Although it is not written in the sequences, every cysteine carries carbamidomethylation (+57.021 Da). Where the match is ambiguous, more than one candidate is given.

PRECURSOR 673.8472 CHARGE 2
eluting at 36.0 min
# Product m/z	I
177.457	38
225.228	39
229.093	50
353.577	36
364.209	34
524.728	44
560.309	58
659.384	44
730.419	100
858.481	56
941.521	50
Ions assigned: 659.384 [y7], 730.419 [y8 +A], 858.481 [y9 +Q], 229.093 [b2 +NN], 941.521 [y10-64]
Candidate peptides: {"NNLM(+15.99)QAVAVASGR": "fairly confident"}
Modified residues: oxidation on M4
Mass error: +1.9 ppm
Bond coverage: 4 of 12
Observed mass: 1345.680 Da

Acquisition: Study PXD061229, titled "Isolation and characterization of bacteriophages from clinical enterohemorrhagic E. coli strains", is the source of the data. Digestion was done with trypsin. The measurements used Orbitrap Fusion Lumos as the mass spectrometer and HCD for fragmentation.